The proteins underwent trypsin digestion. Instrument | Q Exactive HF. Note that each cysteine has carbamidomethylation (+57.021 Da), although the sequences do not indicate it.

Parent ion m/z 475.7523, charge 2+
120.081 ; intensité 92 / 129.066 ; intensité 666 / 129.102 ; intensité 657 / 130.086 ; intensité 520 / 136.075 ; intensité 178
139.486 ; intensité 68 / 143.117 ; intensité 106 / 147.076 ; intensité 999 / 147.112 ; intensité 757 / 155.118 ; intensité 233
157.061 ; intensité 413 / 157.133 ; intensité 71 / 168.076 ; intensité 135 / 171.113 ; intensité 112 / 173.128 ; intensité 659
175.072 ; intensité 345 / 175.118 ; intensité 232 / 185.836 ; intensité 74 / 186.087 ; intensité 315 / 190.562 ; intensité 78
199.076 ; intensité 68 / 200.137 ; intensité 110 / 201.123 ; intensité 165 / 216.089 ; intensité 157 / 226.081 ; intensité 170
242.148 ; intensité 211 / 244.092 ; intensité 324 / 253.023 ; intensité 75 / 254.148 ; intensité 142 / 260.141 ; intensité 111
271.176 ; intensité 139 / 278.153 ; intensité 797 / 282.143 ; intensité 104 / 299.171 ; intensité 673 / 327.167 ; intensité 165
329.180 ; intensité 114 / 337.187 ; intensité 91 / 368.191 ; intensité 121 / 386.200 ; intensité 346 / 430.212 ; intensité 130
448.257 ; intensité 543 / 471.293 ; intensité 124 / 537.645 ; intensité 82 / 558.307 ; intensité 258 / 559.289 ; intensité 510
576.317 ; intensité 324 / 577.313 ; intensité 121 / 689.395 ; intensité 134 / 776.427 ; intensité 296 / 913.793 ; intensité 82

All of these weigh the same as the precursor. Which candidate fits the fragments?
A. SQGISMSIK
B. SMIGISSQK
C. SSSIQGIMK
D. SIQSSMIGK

Candidate C.

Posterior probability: 99%
Fragment assignments: 129.102 y1-H2O+ | 130.086 y1-NH3+ | 143.117 int GI-CO | 147.076 a2+ | 147.112 y1+ | 157.061 b2-H2O+ | 171.113 int GI | 173.128 int SI-CO | 175.072 b2+ | 186.087 int QG | 201.123 int SI | 242.148 int IQ | 244.092 b3-H2O+ | 260.141 y2-H2O+ | 278.153 y2+ | 299.171 int IQG | 329.180 int SIQ | 386.200 int SIQG | 430.212 int QGIM | 448.257 y4+ | 559.289 y5-NH3+ | 576.317 y5+ | 689.395 y6+ | 776.427 y7+